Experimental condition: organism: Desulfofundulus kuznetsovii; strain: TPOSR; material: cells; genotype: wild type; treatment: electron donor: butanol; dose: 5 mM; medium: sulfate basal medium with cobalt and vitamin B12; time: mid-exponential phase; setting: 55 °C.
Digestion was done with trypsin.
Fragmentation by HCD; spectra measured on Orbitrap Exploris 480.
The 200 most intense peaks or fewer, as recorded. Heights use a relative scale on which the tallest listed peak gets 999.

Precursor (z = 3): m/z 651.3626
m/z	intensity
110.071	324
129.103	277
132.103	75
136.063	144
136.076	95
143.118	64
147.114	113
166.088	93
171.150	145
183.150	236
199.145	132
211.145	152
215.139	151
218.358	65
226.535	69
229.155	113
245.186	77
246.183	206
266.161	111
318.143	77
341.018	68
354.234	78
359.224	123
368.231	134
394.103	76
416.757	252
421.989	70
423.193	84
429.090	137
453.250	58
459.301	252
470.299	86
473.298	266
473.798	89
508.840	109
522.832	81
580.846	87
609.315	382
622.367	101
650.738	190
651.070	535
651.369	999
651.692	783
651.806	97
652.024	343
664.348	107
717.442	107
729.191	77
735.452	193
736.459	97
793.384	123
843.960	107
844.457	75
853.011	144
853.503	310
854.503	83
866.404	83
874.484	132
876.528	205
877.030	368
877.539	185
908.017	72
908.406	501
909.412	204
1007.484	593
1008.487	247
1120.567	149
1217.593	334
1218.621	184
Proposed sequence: HKVEKLPIVDEDFNLR (firm, 99%)
Modifications: none; Calculated mass: 1951.0527 Da; Bonds covered: 9 of 15; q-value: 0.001; Protein: Inosine-5'-monophosphate dehydrogenase (guaB, A0A1M6CIL3); Location: 179-194; Observed mass: 1951.066 Da
Annotated peaks: 664.348 y5+, 793.384 y6+, 908.406 y7+, 1007.484 y8+, 1120.567 y9+, 609.315 y10++, 843.960 y14++, 908.017 y15++, 266.161 b2+, 622.367 b5+, 735.452 b6+, 368.231 b6++, 416.757 b7++, 473.298 b8++, 522.832 b9++, 717.442 b6-H2O+, 359.224 b6-H2O++, 183.150 int. LP-CO, 211.145 int. LP, 470.299 int. VEKL, 110.071 immonium H, 473.798 b8++ isotope, 736.459 b6+ isotope, 844.457 y14++ isotope, 909.412 y7+ isotope, 1008.487 y8+ isotope